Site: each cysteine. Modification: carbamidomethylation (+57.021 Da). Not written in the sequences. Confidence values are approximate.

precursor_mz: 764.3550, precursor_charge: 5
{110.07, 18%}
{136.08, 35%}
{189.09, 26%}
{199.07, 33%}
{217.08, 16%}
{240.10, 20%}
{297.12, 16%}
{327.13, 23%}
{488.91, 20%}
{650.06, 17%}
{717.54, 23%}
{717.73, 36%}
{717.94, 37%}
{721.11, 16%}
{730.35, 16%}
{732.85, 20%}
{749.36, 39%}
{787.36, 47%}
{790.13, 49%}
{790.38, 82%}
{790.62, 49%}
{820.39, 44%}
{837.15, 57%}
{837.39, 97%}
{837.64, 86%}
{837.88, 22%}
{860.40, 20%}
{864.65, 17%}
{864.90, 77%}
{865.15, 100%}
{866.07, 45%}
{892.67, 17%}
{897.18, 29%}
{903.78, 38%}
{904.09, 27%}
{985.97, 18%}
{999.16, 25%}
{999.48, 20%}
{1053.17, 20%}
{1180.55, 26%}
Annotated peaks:
immonium H: 110.07
immonium Y: 136.08
a2: 189.09
b2-H2O: 199.07
b2: 217.08
b3-H2O: 327.13
y12(3+): 488.91
y12(2+): 732.85
y20(3+): 787.36
y13(2+): 790.38
y21(3+): 820.39
y22(3+): 866.07
y23(3+): 903.78
y27(3+): 1053.17
y20(2+): 1180.55
Best candidate: DTQQGMYDAVLHVGDFAYNLDQDNARVGDRFMR
Estimated probability: 0.90
Modified residues: none
Theoretical neutral mass: 3816.7373 Da
Precursor neutral mass: 3816.739 Da

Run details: The sample derives from Homo sapiens. Digestion of the proteins employed trypsin. Fragmentation mode: HCD.